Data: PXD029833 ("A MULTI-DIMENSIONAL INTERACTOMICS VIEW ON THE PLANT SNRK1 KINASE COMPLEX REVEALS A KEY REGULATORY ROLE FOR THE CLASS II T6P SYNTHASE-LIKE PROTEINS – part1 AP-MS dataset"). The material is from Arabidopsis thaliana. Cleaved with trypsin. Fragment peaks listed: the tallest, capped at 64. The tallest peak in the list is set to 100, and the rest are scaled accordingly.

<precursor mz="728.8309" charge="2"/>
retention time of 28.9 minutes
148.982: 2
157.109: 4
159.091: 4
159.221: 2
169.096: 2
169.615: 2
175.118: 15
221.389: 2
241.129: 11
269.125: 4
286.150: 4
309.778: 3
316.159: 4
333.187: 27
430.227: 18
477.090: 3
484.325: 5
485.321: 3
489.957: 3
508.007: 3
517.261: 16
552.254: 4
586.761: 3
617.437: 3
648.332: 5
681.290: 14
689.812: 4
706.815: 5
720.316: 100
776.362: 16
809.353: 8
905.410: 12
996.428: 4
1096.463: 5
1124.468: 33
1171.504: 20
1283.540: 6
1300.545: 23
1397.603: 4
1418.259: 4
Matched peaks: 157.11 y1-H2O, 159.09 immonium W, 175.12 y1, 269.13 b2-NH3, 286.15 b2, 316.16 y3-NH3, 333.19 y3, 552.25 b4, 681.29 b5, 720.32 precursor-NH3 2+, 776.36 y6, 809.35 b6, 905.41 y7, 1124.47 b8, 1171.50 y9, 1283.54 y10-NH3, 1300.55 y10
Proposed peptide: REHEEQWEGTR
Confidence: high
Other contenders: -
Formula: C60H89N21O22
Share of listed intensity explained: 73%
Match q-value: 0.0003
Protein match: Chaperone DnaJ-domain superfamily protein (At5g22080, Q9C580)
Location: 192-202